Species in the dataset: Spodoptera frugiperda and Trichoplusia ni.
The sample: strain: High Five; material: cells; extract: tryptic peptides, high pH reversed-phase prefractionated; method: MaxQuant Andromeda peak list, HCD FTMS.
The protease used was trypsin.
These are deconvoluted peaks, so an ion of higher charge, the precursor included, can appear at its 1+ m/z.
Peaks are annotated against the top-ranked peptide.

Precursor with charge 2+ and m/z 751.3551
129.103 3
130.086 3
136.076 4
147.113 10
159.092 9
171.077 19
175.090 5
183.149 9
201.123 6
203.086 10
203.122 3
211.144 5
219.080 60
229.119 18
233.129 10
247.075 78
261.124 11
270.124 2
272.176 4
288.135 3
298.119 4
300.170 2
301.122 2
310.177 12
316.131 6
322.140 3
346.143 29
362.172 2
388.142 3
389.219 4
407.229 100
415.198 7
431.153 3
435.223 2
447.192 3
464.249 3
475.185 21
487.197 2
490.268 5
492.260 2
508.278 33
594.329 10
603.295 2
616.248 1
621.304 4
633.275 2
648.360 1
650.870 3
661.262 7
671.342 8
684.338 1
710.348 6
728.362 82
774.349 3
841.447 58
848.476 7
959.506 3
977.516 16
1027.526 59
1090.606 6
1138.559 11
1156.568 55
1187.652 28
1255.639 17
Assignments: 407.23 [y3] | 728.36 [y6] | 247.08 [b2] | 219.08 [a2] | 1027.53 [y8] | 841.45 [y7] | 1156.57 [y9] | 508.28 [y4] | 346.14 [b3] | 475.19 [b4] | 229.12 [int VE] | 1255.64 [y10] | 310.18 [y2] | 261.12 [int PY] | 1138.56 [y9-H2O] | 233.13 [int PY-CO] | 147.11 [y1] | 159.09 [Imm-W] | 671.34 [y5] | 415.20 [int VEW] | 661.26 [b5] | 201.12 [int VE-CO] | 710.35 [y6-H2O] | 316.13 [int EW] | 490.27 [y4-H2O] | 389.22 [y3-H2O] | 272.18 [int WL-CO] | 136.08 [Imm-Y] | 298.12 [int EW-H2O] | 322.14 [int GYT] | 129.10 [y1-H2O] | 774.35 [b6] | 447.19 [a4] | 288.14 [int EW-CO] | 130.09 [y1-NH3] | 633.28 [a5] | 362.17 [int YTP] | 300.17 [int WL] | 435.22 [int LGYT]
Proposed peptide: DMVEWLGYTPYK
Estimated confidence: almost certain
Theoretical neutral mass: 1500.6959 Da; Precursor mass error: -0.2 ppm; Cleavages seen: 10 of 11; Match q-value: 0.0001; Stretches of unproven order: D1-M2